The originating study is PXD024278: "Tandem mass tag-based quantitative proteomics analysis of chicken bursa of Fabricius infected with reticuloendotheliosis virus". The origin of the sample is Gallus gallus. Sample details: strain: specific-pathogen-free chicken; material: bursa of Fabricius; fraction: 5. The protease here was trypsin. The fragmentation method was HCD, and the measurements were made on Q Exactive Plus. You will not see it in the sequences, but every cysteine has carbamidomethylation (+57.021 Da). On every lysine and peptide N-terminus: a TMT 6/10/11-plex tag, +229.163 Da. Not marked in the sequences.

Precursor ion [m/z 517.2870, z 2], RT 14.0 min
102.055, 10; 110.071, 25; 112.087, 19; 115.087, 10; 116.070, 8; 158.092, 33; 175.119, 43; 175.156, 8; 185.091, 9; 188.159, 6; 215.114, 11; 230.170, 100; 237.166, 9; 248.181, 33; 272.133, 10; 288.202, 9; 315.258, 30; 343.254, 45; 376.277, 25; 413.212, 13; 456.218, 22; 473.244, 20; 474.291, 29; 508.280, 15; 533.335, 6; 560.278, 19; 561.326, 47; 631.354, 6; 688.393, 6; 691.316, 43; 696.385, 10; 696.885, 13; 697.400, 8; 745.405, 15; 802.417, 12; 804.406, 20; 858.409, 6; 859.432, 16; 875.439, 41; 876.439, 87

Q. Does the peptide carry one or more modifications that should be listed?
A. No, there is none to report.

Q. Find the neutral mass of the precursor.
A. 1032.559 Da, obtained as 2 × (m/z − 1.00728).

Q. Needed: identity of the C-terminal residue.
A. R = arginine.

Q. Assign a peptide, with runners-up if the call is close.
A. LMSPSGGR [almost certain, 99%]

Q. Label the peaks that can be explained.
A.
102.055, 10 ?; 110.071, 25 ?; 112.087, 19 immonium R-NH3; 115.087, 10 ?; 116.070, 8 ?; 158.092, 33 y1-NH3; 175.119, 43 y1; 175.156, 8 ?; 185.091, 9 int. SP; 188.159, 6 ?; 215.114, 11 y2-NH3; 230.170, 100 intact tag; 237.166, 9 ?; 248.181, 33 ?; 272.133, 10 y3-NH3; 288.202, 9 ?; 315.258, 30 a1; 343.254, 45 b1; 376.277, 25 ?; 413.212, 13 ?; 456.218, 22 y5-NH3; 473.244, 20 y5; 474.291, 29 b2; 508.280, 15 p-H2O^2; 533.335, 6 a3; 560.278, 19 y6; 561.326, 47 b3; 631.354, 6 ?; 688.393, 6 ?; 691.316, 43 y7; 696.385, 10 ?; 696.885, 13 ?; 697.400, 8 ?; 745.405, 15 b5; 802.417, 12 ?; 804.406, 20 ?; 858.409, 6 ?; 859.432, 16 ?; 875.439, 41 ?; 876.439, 87 ?

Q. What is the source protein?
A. SEC24 homolog A, COPII coat complex component (SEC24A, E1BSA7), residues 633 to 640.

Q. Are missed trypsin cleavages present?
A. No, none.